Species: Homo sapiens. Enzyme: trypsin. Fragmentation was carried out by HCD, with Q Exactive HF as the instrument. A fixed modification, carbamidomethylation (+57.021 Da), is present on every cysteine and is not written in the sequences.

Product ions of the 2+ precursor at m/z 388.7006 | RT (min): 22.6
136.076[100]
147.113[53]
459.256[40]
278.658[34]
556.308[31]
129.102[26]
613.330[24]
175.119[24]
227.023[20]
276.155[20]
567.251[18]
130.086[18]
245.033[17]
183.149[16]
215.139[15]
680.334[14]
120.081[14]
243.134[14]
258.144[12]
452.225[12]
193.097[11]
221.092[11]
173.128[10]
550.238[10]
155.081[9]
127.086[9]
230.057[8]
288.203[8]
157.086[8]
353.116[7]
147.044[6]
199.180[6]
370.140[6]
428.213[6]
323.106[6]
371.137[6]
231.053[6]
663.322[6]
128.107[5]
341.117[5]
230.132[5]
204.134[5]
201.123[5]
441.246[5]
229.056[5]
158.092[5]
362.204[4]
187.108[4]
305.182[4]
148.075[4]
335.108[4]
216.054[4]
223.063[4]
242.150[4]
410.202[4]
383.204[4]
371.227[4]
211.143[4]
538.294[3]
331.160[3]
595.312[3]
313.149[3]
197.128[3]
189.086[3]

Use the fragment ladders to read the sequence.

Given a precursor m/z of 388.7006 and a charge of 2+, the neutral mass equals 775.387 Da.

y series (read from the C-terminus; start 19.018, water plus a proton):
y1 147.113: +128.095 = K
y2 204.134: +57.021 = G
y3 305.182: +101.048 = T
y4 362.204: +57.022 = G
y5 459.256: +97.052 = P
y6 556.308: +97.052 = P
y7 613.330: +57.022 = G
Between the last y ion and the whole peptide (MH+): 163.06 = Y

The match is YGPPGTGK (calculated mass 775.386 Da).

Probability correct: 0.99
Matched peaks: 147.113 -> y(1) +K, 204.134 -> y(2) +G, 305.182 -> y(3) +T, 362.204 -> y(4) +G, 459.256 -> y(5) +P, 230.132 -> y(5)++, 556.308 -> y(6) +P, 278.658 -> y(6)++, 613.330 -> y(7) +G, 221.092 -> b(2) +YG, 129.102 -> y(1)-H2O, 130.086 -> y(1)-NH3, 187.108 -> y(2)-NH3, 441.246 -> y(5)-H2O, 538.294 -> y(6)-H2O, 193.097 -> a(2), 127.086 -> int GP-CO, 155.081 -> int GP, 313.149 -> int PGTG, 410.202 -> int PPGTG, 136.076 -> imm Y